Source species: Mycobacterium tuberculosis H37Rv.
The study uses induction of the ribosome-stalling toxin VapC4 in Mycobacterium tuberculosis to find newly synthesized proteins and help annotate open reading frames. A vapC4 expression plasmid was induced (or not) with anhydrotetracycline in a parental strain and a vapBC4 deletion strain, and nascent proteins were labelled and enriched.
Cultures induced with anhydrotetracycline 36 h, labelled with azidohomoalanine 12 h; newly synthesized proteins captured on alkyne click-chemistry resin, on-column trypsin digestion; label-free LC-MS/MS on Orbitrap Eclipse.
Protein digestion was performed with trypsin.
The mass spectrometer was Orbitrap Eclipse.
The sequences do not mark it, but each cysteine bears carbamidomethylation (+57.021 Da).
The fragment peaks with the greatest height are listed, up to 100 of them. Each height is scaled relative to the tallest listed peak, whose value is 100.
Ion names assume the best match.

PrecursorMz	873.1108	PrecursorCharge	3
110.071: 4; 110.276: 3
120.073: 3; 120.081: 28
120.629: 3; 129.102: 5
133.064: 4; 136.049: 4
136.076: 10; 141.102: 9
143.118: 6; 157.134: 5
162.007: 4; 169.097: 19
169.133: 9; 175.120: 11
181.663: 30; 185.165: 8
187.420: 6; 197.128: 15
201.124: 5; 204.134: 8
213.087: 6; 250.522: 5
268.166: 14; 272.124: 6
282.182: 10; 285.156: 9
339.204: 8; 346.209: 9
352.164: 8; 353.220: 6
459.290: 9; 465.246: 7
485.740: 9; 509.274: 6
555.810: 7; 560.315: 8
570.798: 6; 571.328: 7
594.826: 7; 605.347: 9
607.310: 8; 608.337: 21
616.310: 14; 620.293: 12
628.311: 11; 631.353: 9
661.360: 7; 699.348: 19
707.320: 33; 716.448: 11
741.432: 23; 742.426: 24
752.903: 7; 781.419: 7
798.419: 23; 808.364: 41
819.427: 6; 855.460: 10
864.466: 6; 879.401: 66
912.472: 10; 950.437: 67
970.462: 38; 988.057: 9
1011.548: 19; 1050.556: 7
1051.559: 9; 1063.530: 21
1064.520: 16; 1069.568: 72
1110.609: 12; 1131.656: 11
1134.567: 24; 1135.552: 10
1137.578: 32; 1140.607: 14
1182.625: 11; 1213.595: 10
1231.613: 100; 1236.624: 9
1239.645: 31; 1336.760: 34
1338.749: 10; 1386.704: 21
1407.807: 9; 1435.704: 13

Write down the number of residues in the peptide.
A total of 25 residues.

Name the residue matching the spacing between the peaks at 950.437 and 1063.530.
The spacing of 113.093 matches leucine or isoleucine (L/I), whose residue mass is 113.084.

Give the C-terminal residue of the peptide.
The residue is arginine (R).

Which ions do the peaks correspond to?
110.071 [immonium H], 120.081 [immonium F], 136.076 [immonium Y], 141.102 [internal PA-CO], 169.097 [internal PA], 175.120 [y(1)], 272.124 [internal VGD], 282.182 [internal PAL], 352.164 [b(3)], 353.220 [internal PALA], 465.246 [b(4)], 485.740 [b(9)++], 607.310 [y(12)-H2O++], 616.310 [y(12)++], 620.293 [y(5)], 628.311 [b(5)], 699.348 [b(6)], 707.320 [y(6)], 798.419 [b(7)], 808.364 [y(7)], 879.401 [y(8)], 950.437 [y(9)], 970.462 [b(9)], 1063.530 [y(10)], 1134.567 [y(11)], 1182.625 [b(11)], 1213.595 [y(12)-H2O], 1231.613 [y(12)], 1239.645 [b(12)], 1386.704 [b(13)], 1435.704 [y(14)]

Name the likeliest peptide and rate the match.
{"VDHIYAVGDVIGFPALAATSMEQGR": "99%"}